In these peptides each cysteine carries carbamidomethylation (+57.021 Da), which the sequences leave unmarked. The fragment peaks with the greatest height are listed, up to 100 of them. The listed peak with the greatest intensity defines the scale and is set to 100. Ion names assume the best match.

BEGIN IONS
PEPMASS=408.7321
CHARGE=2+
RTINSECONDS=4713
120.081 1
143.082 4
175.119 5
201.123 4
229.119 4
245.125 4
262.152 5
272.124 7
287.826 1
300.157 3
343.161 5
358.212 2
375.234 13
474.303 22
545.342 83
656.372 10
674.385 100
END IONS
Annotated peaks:
143.082	b1
175.119	y1
201.123	internal LS
245.125	y2-NH3
262.152	y2
272.124	b2
300.157	internal EAV
343.161	b3
358.212	y3-NH3
375.234	y3
474.303	y4
545.342	y5
656.372	y6-H2O
674.385	y6
Leading candidate: (carb)-VEAVLSR
Chance of being right: 85%
Modifications: carbamylation on the N-terminus
Molecular formula: C34H61N11O12
Mass error: -0.6 ppm
Intensity explained: 98%
Bonds covered: 6 of 6
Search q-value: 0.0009
Species: Homo sapiens

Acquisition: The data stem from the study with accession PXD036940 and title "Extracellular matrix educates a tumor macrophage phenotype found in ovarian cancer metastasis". Organism of origin: Homo sapiens. Sample details: clinical group: ovarian cancer metastasis; extract: ECM enrichment, urea solubilization, trypsin digest. The proteins had been digested by trypsin. Acquisition instrument: Q Exactive.